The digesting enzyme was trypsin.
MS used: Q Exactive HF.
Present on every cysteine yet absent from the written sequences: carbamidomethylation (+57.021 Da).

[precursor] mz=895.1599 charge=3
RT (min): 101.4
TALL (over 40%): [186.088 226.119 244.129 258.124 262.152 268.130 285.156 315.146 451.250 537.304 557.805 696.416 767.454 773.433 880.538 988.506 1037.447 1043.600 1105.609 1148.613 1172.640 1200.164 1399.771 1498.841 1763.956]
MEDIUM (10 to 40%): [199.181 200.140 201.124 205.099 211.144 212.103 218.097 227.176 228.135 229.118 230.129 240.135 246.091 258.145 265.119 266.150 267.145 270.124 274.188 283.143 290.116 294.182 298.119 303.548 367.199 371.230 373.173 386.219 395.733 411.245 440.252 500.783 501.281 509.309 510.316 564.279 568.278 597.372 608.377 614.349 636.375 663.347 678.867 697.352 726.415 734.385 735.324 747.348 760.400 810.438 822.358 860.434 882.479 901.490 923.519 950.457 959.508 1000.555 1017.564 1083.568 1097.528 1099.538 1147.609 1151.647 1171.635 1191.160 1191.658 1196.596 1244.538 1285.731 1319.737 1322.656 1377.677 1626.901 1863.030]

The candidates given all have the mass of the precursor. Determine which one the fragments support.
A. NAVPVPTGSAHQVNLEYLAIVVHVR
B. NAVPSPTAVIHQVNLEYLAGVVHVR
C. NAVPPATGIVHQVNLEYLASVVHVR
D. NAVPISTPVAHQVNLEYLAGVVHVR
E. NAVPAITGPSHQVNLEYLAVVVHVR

C. Per candidate, the matched b and y ions number 7 for A, 7 for B, 19 for C, 7 for D and 9 for E.

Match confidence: 99%
Peak identities:
m/z 186.088: b2
m/z 240.135: internal-ASV-H2O
m/z 258.145: internal-ASV
m/z 266.150: internal-PPA
m/z 267.145: b3-H2O
m/z 268.130: b3-NH3
m/z 274.188: y2
m/z 285.156: b3
m/z 294.182: internal-VPP
m/z 367.199: internal-PPAT
m/z 371.230: internal-TGIV
m/z 411.245: y3
m/z 440.252: internal-PATGI
m/z 510.316: y4
m/z 537.304: internal-PPATGI
m/z 696.416: y6
m/z 767.454: y7
m/z 880.538: y8
m/z 882.479: y15(2+)
m/z 1043.600: y9
m/z 1151.647: y21(2+)
m/z 1172.640: y10
m/z 1191.160: y22-H2O(2+)
m/z 1191.658: y22-NH3(2+)
m/z 1200.164: y22(2+)
m/z 1285.731: y11
m/z 1399.771: y12
m/z 1498.841: y13
m/z 1626.901: y14
m/z 1763.956: y15
m/z 1863.030: y16